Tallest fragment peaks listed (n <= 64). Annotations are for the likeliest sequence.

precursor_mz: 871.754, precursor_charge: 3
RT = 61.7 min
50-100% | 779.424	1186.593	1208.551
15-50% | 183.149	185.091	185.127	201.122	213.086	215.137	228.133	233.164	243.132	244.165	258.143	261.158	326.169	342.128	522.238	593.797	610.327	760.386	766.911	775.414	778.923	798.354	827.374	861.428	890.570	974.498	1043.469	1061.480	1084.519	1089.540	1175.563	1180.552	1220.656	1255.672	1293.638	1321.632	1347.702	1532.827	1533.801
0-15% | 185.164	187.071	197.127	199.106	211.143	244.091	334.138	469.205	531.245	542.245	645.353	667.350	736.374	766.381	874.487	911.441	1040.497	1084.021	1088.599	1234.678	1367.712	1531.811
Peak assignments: y6 775.414; y18 2+ 1040.497; y19 2+ 1084.021; b2 187.071; b3 334.138; b11 1175.563; y19 2+ M+1 1084.519
Potential peptides:
1. DAFLSAGERDIYTGDQVEIC(cam)VVR: 90%
Modifications: carbamidomethylation on C20
Formula: C112H177N31O39S
Intensity explained: 8%
Organism: Phaeodactylum tricornutum
Residues whose order the peaks leave open: D1-A2, A6-I11, Y12-V17, E18-R23

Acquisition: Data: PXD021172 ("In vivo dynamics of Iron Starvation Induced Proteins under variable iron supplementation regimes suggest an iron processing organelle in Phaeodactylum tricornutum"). Sample organism: Phaeodactylum tricornutum. Protease for the digest: trypsin. The data come from Q Exactive Plus.